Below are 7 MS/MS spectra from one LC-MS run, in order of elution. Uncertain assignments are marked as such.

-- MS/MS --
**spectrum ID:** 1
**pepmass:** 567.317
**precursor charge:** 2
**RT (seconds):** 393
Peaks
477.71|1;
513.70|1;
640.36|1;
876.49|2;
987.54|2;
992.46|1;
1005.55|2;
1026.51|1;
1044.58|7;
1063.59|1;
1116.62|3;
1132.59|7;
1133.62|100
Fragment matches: 640.36 [y5]; 876.49 [y7]; 1005.55 [y8]; 1044.58 [b8]; 987.54 [y8-H2O]; 1133.62 [p]
Shortlist: {"KEHVKWVHA": "90%"}
Mods: none | Elemental formula: C53H80N16O12 | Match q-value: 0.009 | Taxon: Homo sapiens

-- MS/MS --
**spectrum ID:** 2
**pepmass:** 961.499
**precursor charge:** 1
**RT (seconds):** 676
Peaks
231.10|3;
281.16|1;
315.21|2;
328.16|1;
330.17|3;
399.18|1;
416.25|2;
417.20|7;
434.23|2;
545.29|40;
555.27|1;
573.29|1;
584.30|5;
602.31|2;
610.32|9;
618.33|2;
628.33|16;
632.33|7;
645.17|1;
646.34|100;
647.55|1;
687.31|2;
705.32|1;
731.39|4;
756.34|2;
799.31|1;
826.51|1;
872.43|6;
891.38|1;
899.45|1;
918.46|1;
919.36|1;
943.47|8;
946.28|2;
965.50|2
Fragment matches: 632.33 [y6]; 731.39 [y7]; 231.10 [b2]; 330.17 [b3]; 417.20 [b4]; 545.29 [b5]; 646.34 [b6]; 872.43 [b8]; 399.18 [y4-H2O]; 628.33 [b6-H2O]; 943.47 [p-H2O]; 315.21 [int VSK]; 328.16 [int TPE]; 416.25 [int VSKT]
Shortlist: {"TEVSKTPEA": "99%"}
Mods: none | Elemental formula: C40H68N10O17 | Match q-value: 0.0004 | Taxon: Homo sapiens

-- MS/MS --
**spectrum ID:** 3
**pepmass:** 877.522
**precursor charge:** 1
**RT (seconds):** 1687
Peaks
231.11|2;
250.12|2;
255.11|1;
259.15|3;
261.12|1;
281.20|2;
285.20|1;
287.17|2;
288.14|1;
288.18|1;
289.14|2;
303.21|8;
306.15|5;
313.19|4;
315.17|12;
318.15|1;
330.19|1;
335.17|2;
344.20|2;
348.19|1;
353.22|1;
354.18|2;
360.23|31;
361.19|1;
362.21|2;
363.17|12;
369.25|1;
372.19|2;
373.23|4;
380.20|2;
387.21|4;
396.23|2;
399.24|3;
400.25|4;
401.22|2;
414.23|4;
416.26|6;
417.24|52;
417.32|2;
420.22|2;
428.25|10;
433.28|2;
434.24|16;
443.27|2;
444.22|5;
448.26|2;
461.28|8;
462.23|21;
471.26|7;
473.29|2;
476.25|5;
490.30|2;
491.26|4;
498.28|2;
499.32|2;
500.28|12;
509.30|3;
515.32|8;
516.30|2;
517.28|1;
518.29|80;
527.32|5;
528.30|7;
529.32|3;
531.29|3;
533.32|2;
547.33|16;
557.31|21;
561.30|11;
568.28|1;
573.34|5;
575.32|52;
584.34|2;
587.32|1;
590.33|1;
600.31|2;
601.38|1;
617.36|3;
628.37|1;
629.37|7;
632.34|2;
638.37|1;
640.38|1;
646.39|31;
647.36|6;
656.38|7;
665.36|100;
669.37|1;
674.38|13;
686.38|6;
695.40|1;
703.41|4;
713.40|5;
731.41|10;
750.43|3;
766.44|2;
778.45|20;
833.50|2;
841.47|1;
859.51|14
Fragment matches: 303.21 [y3]; 417.24 [y5]; 665.36 [y7]; 778.45 [y8]; 360.23 [b3]; 461.28 [b4]; 518.29 [b5]; 575.32 [b6]; 674.38 [b7]; 731.41 [b8]; 443.27 [b4-H2O]; 500.28 [b5-H2O]; 557.31 [b6-H2O]; 656.38 [b7-H2O]; 713.40 [b8-H2O]; 433.28 [a4]; 490.30 [a5]; 547.33 [a6]; 646.39 [a7]; 703.41 [a8]; 859.51 [p-H2O]; 288.14 [int FTG-H2O]; 306.15 [int FTG]; 315.17 [int TGGV]; 344.20 [int IFT-H2O]; 362.21 [int IFT]; 363.17 [int FTGG]
Shortlist: {"VIFTGGVGK": "99%"}
Mods: none | Elemental formula: C41H68N10O11 | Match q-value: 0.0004 | Taxon: Homo sapiens

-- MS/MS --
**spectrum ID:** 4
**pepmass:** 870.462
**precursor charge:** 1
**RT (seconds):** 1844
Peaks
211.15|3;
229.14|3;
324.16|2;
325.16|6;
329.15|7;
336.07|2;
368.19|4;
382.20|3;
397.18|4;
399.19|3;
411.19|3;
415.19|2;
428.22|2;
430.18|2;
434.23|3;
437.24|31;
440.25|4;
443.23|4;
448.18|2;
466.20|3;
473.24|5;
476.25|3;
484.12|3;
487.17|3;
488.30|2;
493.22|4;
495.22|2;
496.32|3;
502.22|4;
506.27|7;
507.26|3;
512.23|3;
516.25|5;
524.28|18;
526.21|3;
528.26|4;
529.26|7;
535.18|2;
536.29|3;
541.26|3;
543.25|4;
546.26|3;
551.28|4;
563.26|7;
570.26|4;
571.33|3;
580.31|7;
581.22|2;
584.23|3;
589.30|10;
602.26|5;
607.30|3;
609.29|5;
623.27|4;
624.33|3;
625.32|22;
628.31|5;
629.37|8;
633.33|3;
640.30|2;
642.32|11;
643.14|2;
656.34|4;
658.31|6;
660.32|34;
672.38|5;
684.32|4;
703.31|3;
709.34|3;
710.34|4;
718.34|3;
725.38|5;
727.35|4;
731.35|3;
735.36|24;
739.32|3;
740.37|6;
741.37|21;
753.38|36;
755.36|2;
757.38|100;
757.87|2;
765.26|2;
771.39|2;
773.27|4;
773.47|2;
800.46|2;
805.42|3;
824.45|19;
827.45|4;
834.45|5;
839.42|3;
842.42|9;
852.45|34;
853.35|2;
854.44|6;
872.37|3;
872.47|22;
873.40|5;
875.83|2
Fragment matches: 434.23 [y4]; 563.26 [y5]; 660.32 [y6]; 757.38 [y7]; 211.15 [b2]; 437.24 [b4]; 524.28 [b5]; 625.32 [b6]; 753.38 [b7]; 642.32 [y6-H2O]; 740.37 [y7-NH3]; 506.27 [b5-H2O]; 607.30 [b6-H2O]; 735.36 [b7-H2O]; 725.38 [a7]; 852.45 [p-H2O]; 324.16 [int PPE]; 411.19 [int PPES]; 415.19 [int PEST]; 512.23 [int PPEST]; 543.25 [int PESTQ]; 640.30 [int PPESTQ]; 507.26 [b5-H2O 13C]
Shortlist: {"LPPESTQV": "99%"}
Mods: none | Elemental formula: C38H63N9O14 | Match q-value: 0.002 | Taxon: Homo sapiens

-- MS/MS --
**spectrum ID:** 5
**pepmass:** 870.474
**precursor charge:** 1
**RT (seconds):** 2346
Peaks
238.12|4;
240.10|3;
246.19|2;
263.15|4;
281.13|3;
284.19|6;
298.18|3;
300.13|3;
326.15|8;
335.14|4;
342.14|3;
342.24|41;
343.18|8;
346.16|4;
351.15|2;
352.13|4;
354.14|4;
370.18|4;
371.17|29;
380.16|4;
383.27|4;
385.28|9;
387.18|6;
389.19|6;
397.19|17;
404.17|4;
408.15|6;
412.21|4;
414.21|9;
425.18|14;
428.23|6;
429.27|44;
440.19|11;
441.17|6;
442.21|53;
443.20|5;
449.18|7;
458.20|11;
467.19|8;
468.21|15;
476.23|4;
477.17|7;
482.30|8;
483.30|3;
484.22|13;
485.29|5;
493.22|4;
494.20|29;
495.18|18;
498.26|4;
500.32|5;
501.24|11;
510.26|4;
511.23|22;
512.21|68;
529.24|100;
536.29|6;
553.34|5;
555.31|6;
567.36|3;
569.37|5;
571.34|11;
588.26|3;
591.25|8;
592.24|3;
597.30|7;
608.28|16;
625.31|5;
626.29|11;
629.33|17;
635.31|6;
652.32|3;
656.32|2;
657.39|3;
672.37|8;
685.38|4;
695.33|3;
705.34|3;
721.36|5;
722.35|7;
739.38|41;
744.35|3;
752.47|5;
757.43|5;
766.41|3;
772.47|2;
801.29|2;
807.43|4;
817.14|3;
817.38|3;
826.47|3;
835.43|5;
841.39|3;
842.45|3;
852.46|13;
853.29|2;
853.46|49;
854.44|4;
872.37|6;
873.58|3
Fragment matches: 342.24 [y3]; 429.27 [y4]; 500.32 [y5]; 571.34 [y6]; 685.38 [y7]; 300.13 [b3]; 371.17 [b4]; 442.21 [b5]; 529.24 [b6]; 626.29 [b7]; 739.38 [b8]; 482.30 [y5-H2O]; 553.34 [y6-H2O]; 354.14 [b4-NH3]; 425.18 [b5-NH3]; 511.23 [b6-H2O]; 512.21 [b6-NH3]; 608.28 [b7-H2O]; 721.36 [b8-H2O]; 722.35 [b8-NH3]; 343.18 [a4]; 414.21 [a5]; 501.24 [a6]; 852.46 [p-H2O]; 853.46 [p-NH3]; 298.18 [int SPL]; 483.30 [y5-H2O 13C]
Shortlist: {"NANAASPLI": "99%"}
Mods: none | Elemental formula: C37H63N11O13 | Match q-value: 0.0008

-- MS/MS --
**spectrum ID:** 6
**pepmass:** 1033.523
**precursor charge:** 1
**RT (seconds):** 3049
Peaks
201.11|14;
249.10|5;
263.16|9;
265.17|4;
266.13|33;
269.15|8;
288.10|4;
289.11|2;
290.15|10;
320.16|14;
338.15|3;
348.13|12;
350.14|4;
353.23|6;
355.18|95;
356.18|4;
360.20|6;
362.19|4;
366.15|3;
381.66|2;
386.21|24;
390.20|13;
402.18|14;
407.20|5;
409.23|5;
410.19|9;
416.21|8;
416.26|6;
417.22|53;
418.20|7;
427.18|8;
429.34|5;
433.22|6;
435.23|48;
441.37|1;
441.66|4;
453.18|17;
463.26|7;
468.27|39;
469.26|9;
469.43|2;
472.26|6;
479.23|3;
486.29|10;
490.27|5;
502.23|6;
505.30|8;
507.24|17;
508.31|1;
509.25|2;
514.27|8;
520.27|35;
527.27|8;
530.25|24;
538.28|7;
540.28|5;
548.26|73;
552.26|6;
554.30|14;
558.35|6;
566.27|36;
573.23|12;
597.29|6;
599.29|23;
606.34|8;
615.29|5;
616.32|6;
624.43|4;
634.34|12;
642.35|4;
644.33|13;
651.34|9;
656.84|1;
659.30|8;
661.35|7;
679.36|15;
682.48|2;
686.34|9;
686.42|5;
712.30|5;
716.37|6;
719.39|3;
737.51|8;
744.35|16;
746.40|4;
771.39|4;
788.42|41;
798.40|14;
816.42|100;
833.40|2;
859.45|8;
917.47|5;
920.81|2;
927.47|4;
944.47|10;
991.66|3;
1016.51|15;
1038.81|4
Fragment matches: 355.18 [y3]; 468.27 [y4]; 599.29 [y5]; 686.34 [y6]; 833.40 [y7]; 435.23 [b4]; 566.27 [b5]; 679.36 [b6]; 816.42 [b7]; 944.47 [b8]; 417.22 [b4-H2O]; 548.26 [b5-H2O]; 661.35 [b6-H2O]; 798.40 [b7-H2O]; 927.47 [b8-NH3]; 538.28 [a5]; 788.42 [a7]; 1016.51 [p-NH3]; 266.13 [int HQ]; 366.15 [int FSM]; 479.23 [int LFSM]; 356.18 [y3 13C]; 469.26 [y4 13C]
Shortlist: {"SLFSMLHQA": "99%"}
Mods: none | Elemental formula: C46H72N12O13S | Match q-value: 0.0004 | Taxon: Homo sapiens

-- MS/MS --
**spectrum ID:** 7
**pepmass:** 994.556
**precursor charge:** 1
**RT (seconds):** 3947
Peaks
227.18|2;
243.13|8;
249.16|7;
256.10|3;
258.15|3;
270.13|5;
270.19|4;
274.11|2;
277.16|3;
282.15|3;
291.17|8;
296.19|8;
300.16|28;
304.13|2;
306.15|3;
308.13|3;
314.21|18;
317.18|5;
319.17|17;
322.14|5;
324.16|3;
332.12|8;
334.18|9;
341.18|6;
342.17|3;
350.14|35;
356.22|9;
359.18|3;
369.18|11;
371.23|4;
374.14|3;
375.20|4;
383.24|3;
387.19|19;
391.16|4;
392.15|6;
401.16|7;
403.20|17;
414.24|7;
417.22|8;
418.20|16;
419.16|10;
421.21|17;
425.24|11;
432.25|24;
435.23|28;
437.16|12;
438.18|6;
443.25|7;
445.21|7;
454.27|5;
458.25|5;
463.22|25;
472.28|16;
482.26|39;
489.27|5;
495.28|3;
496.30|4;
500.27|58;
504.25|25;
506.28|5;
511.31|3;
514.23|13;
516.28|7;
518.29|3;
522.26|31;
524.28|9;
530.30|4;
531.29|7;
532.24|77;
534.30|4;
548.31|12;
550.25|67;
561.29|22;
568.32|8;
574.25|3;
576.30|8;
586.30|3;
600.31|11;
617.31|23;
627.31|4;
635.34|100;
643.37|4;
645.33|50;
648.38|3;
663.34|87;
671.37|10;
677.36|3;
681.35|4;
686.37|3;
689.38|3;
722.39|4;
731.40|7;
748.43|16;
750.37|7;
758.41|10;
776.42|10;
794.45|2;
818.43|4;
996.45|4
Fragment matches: 495.28 [y4]; 681.35 [y6]; 794.45 [y7]; 314.21 [b3]; 443.25 [b4]; 500.27 [b5]; 663.34 [b6]; 776.42 [b7]; 534.30 [y5-H2O]; 425.24 [b4-H2O]; 482.26 [b5-H2O]; 645.33 [b6-H2O]; 758.41 [b7-H2O]; 472.28 [a5]; 635.34 [a6]; 748.43 [a7]; 282.15 [int IEG-H2O]; 300.16 [int IEG]; 332.12 [int EGY-H2O]; 334.18 [int GYI]; 350.14 [int EGY]; 356.22 [int LIE]; 421.21 [int GYIS]; 463.22 [int IEGY]
Shortlist: {"SLIEGYISI": "50%", "SLIEGYISL": "50%"}
Mass alone cannot separate the I and L versions.

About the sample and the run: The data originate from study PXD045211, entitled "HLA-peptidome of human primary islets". The sample was sourced from Homo sapiens. The sample: material: pancreatic islets; clinical group: non-diabetic donor; treatment: none (untreated); extract: HLA class I-bound peptides (W6/32 immunoprecipitation). A protease was not used on the sample before the peptides were measured. Tandem mass spectra were obtained on timsTOF SCP.